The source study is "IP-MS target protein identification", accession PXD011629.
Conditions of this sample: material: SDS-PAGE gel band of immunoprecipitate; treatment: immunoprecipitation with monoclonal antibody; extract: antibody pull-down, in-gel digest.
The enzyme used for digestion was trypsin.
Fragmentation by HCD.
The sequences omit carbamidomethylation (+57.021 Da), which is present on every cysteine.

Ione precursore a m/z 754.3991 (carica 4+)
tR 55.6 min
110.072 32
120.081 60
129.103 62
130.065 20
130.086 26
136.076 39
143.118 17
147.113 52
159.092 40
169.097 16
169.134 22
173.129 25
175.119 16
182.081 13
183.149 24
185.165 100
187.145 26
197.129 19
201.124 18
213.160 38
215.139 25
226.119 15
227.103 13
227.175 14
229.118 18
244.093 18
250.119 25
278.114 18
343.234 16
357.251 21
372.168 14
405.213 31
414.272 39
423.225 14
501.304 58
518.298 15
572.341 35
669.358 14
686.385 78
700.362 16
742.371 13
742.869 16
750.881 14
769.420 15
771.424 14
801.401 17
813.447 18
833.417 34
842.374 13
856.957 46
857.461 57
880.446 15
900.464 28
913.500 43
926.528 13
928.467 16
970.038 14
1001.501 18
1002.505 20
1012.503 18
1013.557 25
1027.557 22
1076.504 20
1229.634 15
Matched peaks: y1 +K (147.113) | y3 +PI (357.251) | y4 +G (414.272) | y5 +S (501.304) | y6 +A (572.341) | y7 +N (686.385) | y8 +M(+15.99) (833.417) | y10 +DQ (1076.504) | b2 +VI (213.160) | b7 (771.424) | b8 +E (900.464) | b9 +L (1013.557) | b15^2 (856.957) | b16^2 +L (913.500) | b17^2 +I (970.038) | b18^2 +D (1027.557) | y1-18 (129.103) | y1-17 (130.086) | y7-17 (669.358) | y8-64 (769.420) | y10-64 (1012.503) | a2 (185.165) | internal IS-28 (173.129) | internal IS (201.124) | internal LL (227.175) | internal DL (229.118) | internal DQ (244.093) | b15^2+i (857.461)
Proposed peptide: VISDKDLELLLDRSDLIDQM(+15.99)NASGPIK - 99%
PTMs: oxidation on M20; Calculated monoisotopic mass: 3013.5642 Da; Error: +1.0 ppm; Explained intensity: 56%; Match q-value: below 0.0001; Protein's organism: Homo sapiens; Neutral mass: 3013.567 Da; Residues the ladder does not order: V1-I2, S3-L7, L10-D15, P25-I26